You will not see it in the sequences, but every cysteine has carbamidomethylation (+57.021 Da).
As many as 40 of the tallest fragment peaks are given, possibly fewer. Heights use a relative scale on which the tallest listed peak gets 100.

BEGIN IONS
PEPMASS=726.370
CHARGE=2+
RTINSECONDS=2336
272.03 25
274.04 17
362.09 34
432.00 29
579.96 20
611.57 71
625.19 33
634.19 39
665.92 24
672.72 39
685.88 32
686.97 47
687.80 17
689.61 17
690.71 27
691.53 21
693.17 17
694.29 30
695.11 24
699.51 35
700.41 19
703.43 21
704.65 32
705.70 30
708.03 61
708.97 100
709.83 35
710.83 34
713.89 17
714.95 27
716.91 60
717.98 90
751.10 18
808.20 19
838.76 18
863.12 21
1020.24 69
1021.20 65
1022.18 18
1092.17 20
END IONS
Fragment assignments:
272.03	y2
751.10	y7
808.20	y8
1020.24	y10
274.04	b2
432.00	b4
716.91	precursor-H2O^2
Sequences that fit:
  ICGTPDGPPITAPR (high)
Molecular formula: C62H102N18O20S
Share of listed intensity explained: 17%
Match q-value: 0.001
Observed mass: 1450.725 Da

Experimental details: The protease used was trypsin. Peptide fragmentation: CID. Fragment tolerance: 0.5 m/z.